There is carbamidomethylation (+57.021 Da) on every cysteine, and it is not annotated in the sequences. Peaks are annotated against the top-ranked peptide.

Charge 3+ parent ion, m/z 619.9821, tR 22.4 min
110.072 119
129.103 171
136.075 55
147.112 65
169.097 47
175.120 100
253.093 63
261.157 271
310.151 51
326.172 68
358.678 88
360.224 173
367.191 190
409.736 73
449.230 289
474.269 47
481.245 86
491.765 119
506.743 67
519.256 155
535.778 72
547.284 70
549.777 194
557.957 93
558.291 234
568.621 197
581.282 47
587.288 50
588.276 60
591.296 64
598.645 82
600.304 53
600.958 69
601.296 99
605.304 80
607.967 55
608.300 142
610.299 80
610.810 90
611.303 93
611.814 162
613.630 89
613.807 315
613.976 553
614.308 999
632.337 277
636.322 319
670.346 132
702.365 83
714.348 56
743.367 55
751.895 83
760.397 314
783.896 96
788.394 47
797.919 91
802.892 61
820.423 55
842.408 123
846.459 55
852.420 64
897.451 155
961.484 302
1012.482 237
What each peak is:
- 110.072: imm. H
- 175.120: y1
- 253.093: int. DH
- 310.151: b7-NH3²⁺
- 326.172: int. PLD
- 358.678: b8-NH3²⁺
- 367.191: b8²⁺
- 449.230: y7²⁺
- 481.245: b10²⁺
- 506.743: y8²⁺
- 519.256: y4
- 549.777: b11²⁺
- 568.621: y15³⁺
- 611.814: y10²⁺
- 613.807: b12²⁺
- 613.976: precursor-H2O³⁺
- 614.308: precursor-NH3³⁺
- 632.337: y5
- 636.322: b7
- 670.346: b13²⁺
- 743.367: y6-NH3
- 760.397: y6
- 842.408: b16²⁺
- 846.459: b9
- 897.451: y7
- 961.484: b10
- 1012.482: y8
Peptide: GPRGPGNPLDHQITNER - 0.99
Chemical formula: C77H124N28O26 | Mass error: +0.2 ppm | Order not shown by the fragments: G1-P2, R3-N7, T14-E16

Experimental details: Sample conditions: run type: standard. Fragmentation was carried out by HCD. The peptides are synthetic standards.